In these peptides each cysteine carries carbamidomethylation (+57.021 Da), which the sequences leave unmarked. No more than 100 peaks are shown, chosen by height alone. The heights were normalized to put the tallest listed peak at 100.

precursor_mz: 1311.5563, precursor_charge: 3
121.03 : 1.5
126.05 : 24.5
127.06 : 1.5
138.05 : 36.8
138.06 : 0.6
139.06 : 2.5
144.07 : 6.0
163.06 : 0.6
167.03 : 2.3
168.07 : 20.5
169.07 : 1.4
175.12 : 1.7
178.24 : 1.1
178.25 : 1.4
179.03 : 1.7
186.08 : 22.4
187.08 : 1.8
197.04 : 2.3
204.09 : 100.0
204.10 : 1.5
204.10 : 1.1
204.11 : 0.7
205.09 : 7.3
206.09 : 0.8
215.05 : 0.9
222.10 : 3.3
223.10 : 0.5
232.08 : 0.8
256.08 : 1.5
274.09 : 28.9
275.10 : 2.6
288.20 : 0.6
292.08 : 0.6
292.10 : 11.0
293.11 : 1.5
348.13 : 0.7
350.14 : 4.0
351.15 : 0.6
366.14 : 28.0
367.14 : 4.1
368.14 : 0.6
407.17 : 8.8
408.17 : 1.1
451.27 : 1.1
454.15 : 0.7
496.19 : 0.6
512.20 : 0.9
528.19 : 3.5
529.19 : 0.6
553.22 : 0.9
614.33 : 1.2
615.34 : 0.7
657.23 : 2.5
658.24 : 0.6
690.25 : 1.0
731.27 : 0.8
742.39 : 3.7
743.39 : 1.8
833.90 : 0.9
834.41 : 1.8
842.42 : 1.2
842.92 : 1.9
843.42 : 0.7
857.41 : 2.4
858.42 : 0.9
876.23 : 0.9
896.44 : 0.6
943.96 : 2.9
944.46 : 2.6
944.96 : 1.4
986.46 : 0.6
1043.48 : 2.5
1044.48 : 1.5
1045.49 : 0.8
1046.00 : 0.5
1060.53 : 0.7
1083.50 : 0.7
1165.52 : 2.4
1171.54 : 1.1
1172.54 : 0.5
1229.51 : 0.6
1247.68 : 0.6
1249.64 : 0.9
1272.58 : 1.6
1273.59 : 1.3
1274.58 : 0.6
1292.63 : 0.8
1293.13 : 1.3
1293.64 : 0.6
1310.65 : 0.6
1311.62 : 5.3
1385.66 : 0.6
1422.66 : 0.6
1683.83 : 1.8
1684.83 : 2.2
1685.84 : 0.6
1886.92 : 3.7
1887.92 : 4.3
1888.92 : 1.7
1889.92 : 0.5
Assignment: LANLTQGEDQYYLR with an N-glycan of about 2247 Da, composition not settled, taking the precursor as the M+2 isotope peak
Conf.: probable
Neutral mass: 3931.647 Da
Matched peaks:
175.12  y1
451.27  y3
614.33  y4
742.39  y5
857.41  y6
1043.48  y8
1171.54  y9
1272.58  y10
138.05  ox HexNAc fragment
144.07  ox HexNAc fragment
168.07  ox HexNAc-2H2O
186.08  ox HexNAc-H2O
204.09  ox HexNAc
274.09  ox NeuAc-H2O
292.10  ox NeuAc
366.14  ox HexHexNAc
528.19  ox Hex2HexNAc
657.23  ox HexHexNAcNeuAc
842.42  Y0^2+
943.96  Y1^2+
1683.83  Y0
1886.92  Y1
139.06  ox HexNAc fragment isotope
169.07  ox HexNAc-2H2O isotope
187.08  ox HexNAc-H2O isotope
275.10  ox NeuAc-H2O isotope
293.11  ox NeuAc isotope
367.14  ox HexHexNAc isotope
368.14  ox HexHexNAc 2nd isotope
529.19  ox Hex2HexNAc isotope
615.34  y4 isotope
658.24  ox HexHexNAcNeuAc isotope
743.39  y5 isotope
842.92  Y0^2+ isotope
843.42  Y0^2+ 2nd isotope
858.42  y6 isotope
944.46  Y1^2+ isotope
944.96  Y1^2+ 2nd isotope
1044.48  y8 isotope
1045.49  y8 2nd isotope
1172.54  y9 isotope
1273.59  y10 isotope
1274.58  y10 2nd isotope
1684.83  Y0 isotope
1685.84  Y0 2nd isotope
1887.92  Y1 isotope
1888.92  Y1 2nd isotope
1889.92  Y1 3rd isotope

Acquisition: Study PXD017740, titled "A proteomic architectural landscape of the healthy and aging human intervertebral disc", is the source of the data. Taxonomy: Homo sapiens. Sample conditions: material: intervertebral disc; extract: 4M guanidine hydrochloride extract, tryptic peptides; fraction: high pH reversed-phase fraction 2. Digest: trypsin. Spectra were recorded on Orbitrap Fusion Lumos using HCD fragmentation.